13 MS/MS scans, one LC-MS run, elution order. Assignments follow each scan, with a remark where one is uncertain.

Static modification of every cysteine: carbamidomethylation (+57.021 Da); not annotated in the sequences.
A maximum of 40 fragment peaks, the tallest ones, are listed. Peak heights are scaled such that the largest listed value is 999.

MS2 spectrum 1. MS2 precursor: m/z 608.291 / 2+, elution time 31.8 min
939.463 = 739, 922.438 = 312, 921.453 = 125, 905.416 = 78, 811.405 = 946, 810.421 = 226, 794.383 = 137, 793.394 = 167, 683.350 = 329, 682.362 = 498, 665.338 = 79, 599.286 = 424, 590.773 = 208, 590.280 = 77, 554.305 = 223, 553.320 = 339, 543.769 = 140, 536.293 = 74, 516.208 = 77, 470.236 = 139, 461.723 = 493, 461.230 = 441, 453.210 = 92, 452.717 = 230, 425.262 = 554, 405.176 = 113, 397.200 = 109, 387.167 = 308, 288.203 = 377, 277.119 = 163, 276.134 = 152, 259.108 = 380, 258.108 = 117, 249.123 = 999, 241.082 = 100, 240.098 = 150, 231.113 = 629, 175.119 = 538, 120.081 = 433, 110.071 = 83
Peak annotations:
175.119	y1 +R
288.203	y2 +L
425.262	y3 +H
553.320	y4 +Q
682.362	y5 +E
811.405	y6 +Q(deam)
939.463	y7 +Q
470.236	y7 2+
543.769	y8 2+ +F
277.119	b2 +EF
405.176	b3 +Q
536.293	y4-NH3
665.338	y5-NH3
793.394	y6-H2O
794.383	y6-NH3
397.200	y6-H2O 2+
921.453	y7-H2O
922.438	y7-NH3
461.230	y7-H2O 2+
461.723	y7-NH3 2+
259.108	b2-H2O
387.167	b3-H2O
516.208	b4-H2O
249.123	a2
599.286	parent-H2O 2+
258.108	internal-QQ(deam)
276.134	internal-FQ
110.071	immonium H
120.081	immonium F
Leading candidate: EFQQ(deam)EQHLR (prob. 85%); or EFQQEQ(deam)HLR (prob. 15%)
The fragments leave the site open.
Elemental formula: C52H78N16O18
Explained intensity: 80%
Backbone bonds with an ion: 8 of 8
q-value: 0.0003

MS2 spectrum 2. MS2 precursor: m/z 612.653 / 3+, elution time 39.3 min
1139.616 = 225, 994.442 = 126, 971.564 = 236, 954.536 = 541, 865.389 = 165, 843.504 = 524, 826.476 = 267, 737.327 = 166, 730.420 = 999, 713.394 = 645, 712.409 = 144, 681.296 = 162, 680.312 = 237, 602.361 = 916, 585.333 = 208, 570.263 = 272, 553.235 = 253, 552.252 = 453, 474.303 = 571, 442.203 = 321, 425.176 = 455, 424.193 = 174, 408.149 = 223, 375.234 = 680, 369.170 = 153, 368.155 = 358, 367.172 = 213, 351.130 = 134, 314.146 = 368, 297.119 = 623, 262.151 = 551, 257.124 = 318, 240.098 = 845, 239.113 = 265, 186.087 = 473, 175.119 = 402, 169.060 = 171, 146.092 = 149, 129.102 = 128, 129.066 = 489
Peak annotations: nothing assigned
Leading candidate: none found

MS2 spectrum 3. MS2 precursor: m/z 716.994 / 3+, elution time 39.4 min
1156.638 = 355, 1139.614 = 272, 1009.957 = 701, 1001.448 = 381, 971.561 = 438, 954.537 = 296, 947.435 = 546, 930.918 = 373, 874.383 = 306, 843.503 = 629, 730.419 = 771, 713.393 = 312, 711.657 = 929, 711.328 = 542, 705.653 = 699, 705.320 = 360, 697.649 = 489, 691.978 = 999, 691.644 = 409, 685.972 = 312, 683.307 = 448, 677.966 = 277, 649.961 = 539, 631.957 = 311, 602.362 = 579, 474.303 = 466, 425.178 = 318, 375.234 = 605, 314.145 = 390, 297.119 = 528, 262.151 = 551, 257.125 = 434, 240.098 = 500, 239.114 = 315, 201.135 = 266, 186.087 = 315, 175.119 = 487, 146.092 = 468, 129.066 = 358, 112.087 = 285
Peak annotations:
175.119	y1 +R
262.151	y2 +S
375.234	y3 +I
474.303	y4 +V
602.362	y5 +Q
730.419	y6 +Q
257.125	b2 +QQ
713.393	y6-NH3
874.383	y15-NH3 2+
239.114	b2-H2O
240.098	b2-NH3
425.178	b4-NH3
314.145	internal-QQG
112.087	immonium R-NH3
Leading candidate: QQQGQQ(deam)M(ox)Q(deam)GQQMQQVISR (prob. 10%); or QQQGQQMQ(deam)GQ(deam)QM(ox)QQVISR (prob. 5%); or QQQGQQ(deam)MQ(deam)GQQM(ox)QQVISR (prob. 5%); or QQQGQ(deam)QMQ(deam)GQQM(ox)QQVISR (prob. 5%)
The fragments leave the site open.

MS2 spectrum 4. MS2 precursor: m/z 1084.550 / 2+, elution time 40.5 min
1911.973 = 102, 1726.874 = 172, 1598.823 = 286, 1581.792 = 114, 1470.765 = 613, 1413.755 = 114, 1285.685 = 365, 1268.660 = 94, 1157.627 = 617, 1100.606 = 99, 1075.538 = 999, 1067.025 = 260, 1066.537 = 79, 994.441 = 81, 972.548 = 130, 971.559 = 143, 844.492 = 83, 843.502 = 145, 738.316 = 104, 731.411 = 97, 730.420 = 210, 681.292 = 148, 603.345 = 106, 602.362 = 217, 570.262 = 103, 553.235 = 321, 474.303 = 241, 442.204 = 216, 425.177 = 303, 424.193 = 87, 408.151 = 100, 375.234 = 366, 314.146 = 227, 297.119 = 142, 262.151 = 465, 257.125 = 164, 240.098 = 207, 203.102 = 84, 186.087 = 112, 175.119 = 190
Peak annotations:
175.119	y1 +R
262.151	y2 +S
375.234	y3 +I
474.303	y4 +V
602.362	y5 +Q
730.420	y6 +Q
843.502	y7 +L
972.548	y8 +Q(deam)
1100.606	y9 +Q
1157.627	y10 +G
1285.685	y11 +Q
1413.755	y12 +Q
1470.765	y13 +G
1598.823	y14 +Q
1726.874	y15 +Q
1911.973	y17 +GQ
257.125	b2 +QQ
314.146	b3 +G
442.204	b4 +Q
570.262	b5 +Q
1268.660	y11-NH3
1581.792	y14-NH3
240.098	b2-NH3
297.119	b3-NH3
424.193	b4-H2O
425.177	b4-NH3
553.235	b5-NH3
681.292	b6-NH3
738.316	b7-NH3
994.441	b9-NH3
1075.538	parent-H2O 2+
186.087	internal-QG
Leading candidate: QQGQQQGQQGQQ(deam)LQQVISR (prob. 50%); or QQGQQQGQQGQ(deam)QLQQVISR (prob. 40%)
The fragments leave the site open.

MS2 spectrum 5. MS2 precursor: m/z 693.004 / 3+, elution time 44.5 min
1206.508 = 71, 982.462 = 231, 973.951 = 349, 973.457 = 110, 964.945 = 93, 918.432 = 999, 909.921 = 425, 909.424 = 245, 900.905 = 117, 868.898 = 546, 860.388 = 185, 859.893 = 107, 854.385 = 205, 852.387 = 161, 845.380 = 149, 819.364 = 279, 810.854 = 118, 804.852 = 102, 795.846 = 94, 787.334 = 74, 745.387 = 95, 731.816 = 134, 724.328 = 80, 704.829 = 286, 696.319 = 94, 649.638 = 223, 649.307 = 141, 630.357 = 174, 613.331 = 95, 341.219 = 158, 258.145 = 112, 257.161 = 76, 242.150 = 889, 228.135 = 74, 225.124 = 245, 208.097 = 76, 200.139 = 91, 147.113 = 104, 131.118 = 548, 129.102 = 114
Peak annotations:
147.113	y1 +K
630.357	y5
704.829	y12 2+
819.364	y14 2+ +ND
868.898	y15 2+ +V
918.432	y16 2+ +V
982.462	y17 2+ +Q
242.150	b2 +IQ
341.219	b3 +V
129.102	y1-H2O
257.161	y2-H2O
258.145	y2-NH3
613.331	y5-NH3
696.319	y12-NH3 2+
810.854	y14-NH3 2+
859.893	y15-H2O 2+
860.388	y15-NH3 2+
909.424	y16-H2O 2+
909.921	y16-NH3 2+
973.457	y17-H2O 2+
973.951	y17-NH3 2+
225.124	b2-NH3
200.139	internal-QV-CO
228.135	internal-QV
Leading candidate: IQVVNDNGQNVLDQQVQK + a calcium ion in place of two protons (+37.947 Da) (site open) (prob. 40%)

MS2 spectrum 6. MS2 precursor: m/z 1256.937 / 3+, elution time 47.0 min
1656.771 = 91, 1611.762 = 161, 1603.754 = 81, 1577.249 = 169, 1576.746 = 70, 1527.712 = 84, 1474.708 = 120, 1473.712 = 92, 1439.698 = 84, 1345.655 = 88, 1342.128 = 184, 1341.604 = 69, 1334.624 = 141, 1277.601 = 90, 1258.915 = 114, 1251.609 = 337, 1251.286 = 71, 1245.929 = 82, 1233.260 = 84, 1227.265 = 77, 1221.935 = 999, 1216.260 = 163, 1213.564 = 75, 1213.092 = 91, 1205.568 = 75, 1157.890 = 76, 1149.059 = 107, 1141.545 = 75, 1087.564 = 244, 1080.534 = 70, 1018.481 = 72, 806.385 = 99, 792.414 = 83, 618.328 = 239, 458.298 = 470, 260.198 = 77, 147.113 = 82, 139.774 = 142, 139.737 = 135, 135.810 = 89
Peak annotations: nothing assigned
Leading candidate: unassigned

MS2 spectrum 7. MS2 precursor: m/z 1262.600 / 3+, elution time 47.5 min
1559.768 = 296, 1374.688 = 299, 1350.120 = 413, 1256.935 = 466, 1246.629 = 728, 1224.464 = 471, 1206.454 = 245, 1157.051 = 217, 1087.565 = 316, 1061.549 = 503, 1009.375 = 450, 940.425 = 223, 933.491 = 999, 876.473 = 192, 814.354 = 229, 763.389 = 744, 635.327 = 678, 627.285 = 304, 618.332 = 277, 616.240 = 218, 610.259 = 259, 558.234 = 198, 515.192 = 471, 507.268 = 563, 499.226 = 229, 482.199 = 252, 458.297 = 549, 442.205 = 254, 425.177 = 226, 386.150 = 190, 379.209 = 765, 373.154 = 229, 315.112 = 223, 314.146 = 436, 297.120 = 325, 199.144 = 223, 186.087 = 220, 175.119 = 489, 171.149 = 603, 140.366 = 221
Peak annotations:
458.297	y4
618.332	y5 +C
1087.565	y9
1157.051	b19 2+
1350.120	b22 2+ +QEE
1256.935	parent-NH3 3+
Leading candidate: PQSPQQRPPLLQQCCN(deam)ELHQEEPLCVCPTLK (prob. 20%); or PQ(deam)SPQQRPPLLQQCCNELHQEEPLCVCPTLK (prob. 10%); or PQSPQ(deam)QRPPLLQQCCNELHQEEPLCVCPTLK (prob. 5%); or PQSPQQRPPLLQ(deam)QCCNELHQEEPLCVCPTLK (prob. 5%)
The fragments leave the site open.

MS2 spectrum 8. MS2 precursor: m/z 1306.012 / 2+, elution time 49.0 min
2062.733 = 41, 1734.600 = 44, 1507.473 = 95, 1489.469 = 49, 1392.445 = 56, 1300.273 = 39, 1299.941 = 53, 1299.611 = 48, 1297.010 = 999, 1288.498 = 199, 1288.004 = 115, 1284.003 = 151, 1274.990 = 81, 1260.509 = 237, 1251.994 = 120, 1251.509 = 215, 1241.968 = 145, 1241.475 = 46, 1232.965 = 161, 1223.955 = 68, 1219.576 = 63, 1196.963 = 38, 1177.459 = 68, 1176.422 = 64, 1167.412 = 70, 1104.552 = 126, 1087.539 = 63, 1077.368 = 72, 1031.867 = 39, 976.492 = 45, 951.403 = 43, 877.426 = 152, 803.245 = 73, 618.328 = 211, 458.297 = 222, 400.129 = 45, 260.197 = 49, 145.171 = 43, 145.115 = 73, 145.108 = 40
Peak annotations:
260.197	y2 +LK
458.297	y4 +PT
618.328	y5 +C
877.426	y7 +CV
976.492	y8 +V
1104.552	y9 +Q
1219.576	y10 +D
1177.459	y18 2+
1392.445	b10
1507.473	b11 +D
1734.600	b13 +QV
951.403	y15-H2O 2+
1232.965	y19-NH3 2+
400.129	b3-H2O
1489.469	b11-H2O
1297.010	parent-H2O 2+
Leading candidate: EQCCNELYQEDQVCVCPTLK + a calcium ion in place of two protons (+37.947 Da) (site open) (prob. 40%)

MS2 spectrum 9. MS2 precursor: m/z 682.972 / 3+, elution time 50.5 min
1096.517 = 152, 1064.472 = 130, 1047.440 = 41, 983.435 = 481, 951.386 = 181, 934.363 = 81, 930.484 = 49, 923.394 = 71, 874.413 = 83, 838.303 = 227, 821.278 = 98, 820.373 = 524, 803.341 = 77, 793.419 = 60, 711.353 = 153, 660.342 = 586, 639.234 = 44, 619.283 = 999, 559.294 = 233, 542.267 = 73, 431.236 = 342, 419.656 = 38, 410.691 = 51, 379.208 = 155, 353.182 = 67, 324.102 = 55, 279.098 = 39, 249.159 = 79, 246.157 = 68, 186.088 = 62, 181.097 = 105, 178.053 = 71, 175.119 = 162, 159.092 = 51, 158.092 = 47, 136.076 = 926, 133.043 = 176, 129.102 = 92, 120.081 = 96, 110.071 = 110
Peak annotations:
175.119	y1 +R
246.157	y2 +A
431.236	y4 +GQ
559.294	y5 +Q
660.342	y6 +T
820.373	y7 +C
410.691	y7 2+
983.435	y8 +Y
1096.517	y9 +L
279.098	b2 +YN(deam)
838.303	b7
951.386	b8 +I
1064.472	b9 +L
158.092	y1-NH3
542.267	y5-NH3
803.341	y7-NH3
821.278	b7-NH3
934.363	b8-NH3
1047.440	b9-NH3
923.394	a8
186.088	internal-NA
324.102	internal-YC
133.043	immonium C(cam)
136.076	immonium Y
Leading candidate: YN(deam)MNANEILYCTQGQAR (prob. 85%); or YNMN(deam)ANEILYCTQGQAR (prob. 10%)
The fragments leave the site open.
Elemental formula: C85H131N25O30S2
Explained intensity: 68%
Backbone bonds with an ion: 10 of 16
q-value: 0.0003

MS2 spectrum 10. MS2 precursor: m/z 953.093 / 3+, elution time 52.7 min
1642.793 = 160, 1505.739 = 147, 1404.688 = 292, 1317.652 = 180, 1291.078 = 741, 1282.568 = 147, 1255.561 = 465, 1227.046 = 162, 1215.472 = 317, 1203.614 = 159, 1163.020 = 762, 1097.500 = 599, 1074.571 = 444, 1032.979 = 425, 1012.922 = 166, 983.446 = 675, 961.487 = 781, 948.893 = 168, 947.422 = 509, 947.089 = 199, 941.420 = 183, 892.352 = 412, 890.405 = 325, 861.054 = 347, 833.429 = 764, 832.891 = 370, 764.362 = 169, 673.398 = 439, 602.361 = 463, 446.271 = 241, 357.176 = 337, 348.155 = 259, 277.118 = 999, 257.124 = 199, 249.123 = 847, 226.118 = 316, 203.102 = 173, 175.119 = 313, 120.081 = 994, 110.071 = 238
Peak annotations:
175.119	y1 +R
446.271	y4 +TVA
602.361	y6 +GV
673.398	y7 +A
833.429	y8 +C
961.487	y9 +Q
1074.571	y10 +L
1203.614	y11 +E
1317.652	y12 +N
1404.688	y13 +S
1505.739	y14 +T
1642.793	y15 +H
890.405	y16 2+ +D(na)
983.446	y17 2+ +W
1032.979	y18 2+ +V
1097.500	y19 2+ +E
1163.020	y20 2+ +M
1227.046	y21 2+ +Q
1255.561	y22 2+ +G
1291.078	y23 2+ +A
861.054	y23 3+
277.118	b2 +FE
348.155	b3 +A
1215.472	b10
892.352	b15 2+
948.893	b16 2+ +L
1012.922	b17 2+ +Q
1282.568	y23-NH3 2+
249.123	a2
947.089	parent-H2O 3+
947.422	parent-NH3 3+
257.124	internal-AGQ
357.176	internal-NEL
110.071	immonium H
120.081	immonium F
Leading candidate: FEAGQMEVWDHTSNELQCAGVTVAR and a sodium ion in place of a proton (+21.982 Da), position not fixed by the fragments (prob. 90%)

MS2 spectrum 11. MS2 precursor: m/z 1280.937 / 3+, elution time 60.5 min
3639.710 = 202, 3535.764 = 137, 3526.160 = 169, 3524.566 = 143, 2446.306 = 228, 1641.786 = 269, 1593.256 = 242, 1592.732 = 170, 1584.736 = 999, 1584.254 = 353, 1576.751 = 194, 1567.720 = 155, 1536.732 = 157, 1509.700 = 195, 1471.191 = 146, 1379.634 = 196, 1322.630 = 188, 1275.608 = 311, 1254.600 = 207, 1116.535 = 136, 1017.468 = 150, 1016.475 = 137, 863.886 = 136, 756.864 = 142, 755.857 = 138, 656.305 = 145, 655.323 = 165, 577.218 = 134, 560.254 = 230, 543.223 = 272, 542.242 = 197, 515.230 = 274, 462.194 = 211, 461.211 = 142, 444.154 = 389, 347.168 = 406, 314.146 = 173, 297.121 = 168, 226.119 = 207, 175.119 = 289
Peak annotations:
175.119	y1 +R
347.168	y3 +GD
462.194	y4 +N(deam)
577.218	y5 +D
1017.468	y9
1116.535	y10 +V
755.857	y14 2+
863.886	y16 2+ +TD
1584.254	y29 2+
314.146	b3 +QNA
560.254	b5 +M(ox)V
297.121	b3-NH3
444.154	b4-NH3
542.242	b5-H2O
543.223	b5-NH3
655.323	b6-H2O
656.305	b6-NH3
226.119	internal-PQ
Leading candidate: QNAM(ox)VLPQWNANANAVLYVTDGEAHVQVVNDN(deam)GDR as its M+1 isotope (prob. 35%); or QNAM(ox)VLPQWN(deam)ANANAVLYVTDGEAHVQVVNDN(deam)GDR (prob. 15%); or QNAM(ox)VLPQWNANAN(deam)AVLYVTDGEAHVQVVNDN(deam)GDR (prob. 15%); or QNAM(ox)VLPQWNAN(deam)ANAVLYVTDGEAHVQVVNDN(deam)GDR (prob. 15%)

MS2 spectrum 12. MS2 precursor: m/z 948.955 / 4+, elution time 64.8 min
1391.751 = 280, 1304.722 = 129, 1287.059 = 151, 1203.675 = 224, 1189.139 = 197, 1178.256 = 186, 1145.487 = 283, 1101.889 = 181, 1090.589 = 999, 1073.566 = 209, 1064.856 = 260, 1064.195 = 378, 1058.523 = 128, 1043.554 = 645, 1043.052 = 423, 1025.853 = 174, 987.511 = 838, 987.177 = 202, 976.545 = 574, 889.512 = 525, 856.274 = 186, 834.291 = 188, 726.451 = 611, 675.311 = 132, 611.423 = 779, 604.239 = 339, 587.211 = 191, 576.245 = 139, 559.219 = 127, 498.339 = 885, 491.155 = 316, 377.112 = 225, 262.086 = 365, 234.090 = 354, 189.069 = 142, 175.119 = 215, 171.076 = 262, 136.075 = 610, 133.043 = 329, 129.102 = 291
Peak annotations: nothing assigned
Leading candidate: none found

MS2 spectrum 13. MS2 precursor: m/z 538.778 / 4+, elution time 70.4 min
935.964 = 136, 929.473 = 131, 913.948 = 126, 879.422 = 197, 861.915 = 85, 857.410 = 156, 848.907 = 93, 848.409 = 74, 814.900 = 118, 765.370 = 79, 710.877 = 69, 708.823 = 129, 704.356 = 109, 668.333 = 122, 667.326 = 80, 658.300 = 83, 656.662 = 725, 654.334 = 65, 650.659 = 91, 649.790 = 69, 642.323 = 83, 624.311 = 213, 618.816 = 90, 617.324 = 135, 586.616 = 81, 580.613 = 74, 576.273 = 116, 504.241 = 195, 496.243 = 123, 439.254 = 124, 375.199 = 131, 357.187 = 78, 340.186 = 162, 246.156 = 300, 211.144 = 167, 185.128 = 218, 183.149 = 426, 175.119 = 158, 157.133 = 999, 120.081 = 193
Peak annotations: nothing assigned
Leading candidate: no reliable match

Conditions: Sample conditions: organism: Brassica napus; material: rapeseed protein isolate; extract: alkaline extraction, acid precipitation, soluble at pH 7.2, ultrafiltration 3 kDa. The proteins were cleaved with trypsin. Peptides were fragmented with HCD and the spectra were recorded on Orbitrap Exploris 480.